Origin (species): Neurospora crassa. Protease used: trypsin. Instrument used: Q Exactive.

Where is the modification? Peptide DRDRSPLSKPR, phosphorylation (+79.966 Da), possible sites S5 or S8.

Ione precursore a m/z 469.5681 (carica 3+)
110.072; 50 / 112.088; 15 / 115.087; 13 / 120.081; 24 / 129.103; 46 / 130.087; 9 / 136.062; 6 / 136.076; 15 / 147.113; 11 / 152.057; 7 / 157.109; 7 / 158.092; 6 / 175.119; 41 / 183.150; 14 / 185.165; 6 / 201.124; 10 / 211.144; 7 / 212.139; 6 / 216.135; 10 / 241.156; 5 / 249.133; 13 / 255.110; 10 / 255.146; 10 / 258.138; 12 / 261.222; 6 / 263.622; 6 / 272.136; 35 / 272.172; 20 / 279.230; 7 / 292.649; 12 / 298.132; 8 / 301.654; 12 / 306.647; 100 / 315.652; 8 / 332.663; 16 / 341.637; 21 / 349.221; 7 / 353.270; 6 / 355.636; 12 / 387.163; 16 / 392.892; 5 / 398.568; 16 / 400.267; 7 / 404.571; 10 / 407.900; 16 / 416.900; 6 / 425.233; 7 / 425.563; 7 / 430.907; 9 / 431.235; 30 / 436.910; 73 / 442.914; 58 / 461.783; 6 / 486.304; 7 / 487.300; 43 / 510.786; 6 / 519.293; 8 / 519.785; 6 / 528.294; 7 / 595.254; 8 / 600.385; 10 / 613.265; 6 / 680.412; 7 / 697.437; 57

The modified site is S5, giving DRDRS(ph)PLSKPR. The assignment to S5 agrees with b5++ at 355.636, y4 at 487.300 and y6 at 697.437, while the assignment to S8 does not.

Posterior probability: 0.99
Annotation: 175.12 [y1]; 272.17 [y2]; 400.27 [y3]; 487.30 [y4]; 600.39 [y5]; 697.44 [y6]; 349.22 [y6++]; 272.14 [b2]; 387.16 [b3]; 355.64 [b5++]; 157.11 [y1-H2O]; 158.09 [y1-NH3]; 255.15 [y2-NH3]; 680.41 [y6-NH3]; 461.78 [y8-H3PO4++]; 519.29 [y9-H3PO4++]; 255.11 [b2-NH3]; 263.62 [b4-NH3++]; 306.65 [b5-H3PO4++]; 436.91 [parent-H3PO4+++]; 183.15 [int. PL-CO]; 201.12 [int. LS]; 211.14 [int. PL]; 216.14 [int. SK]; 112.09 [immonium R-NH3]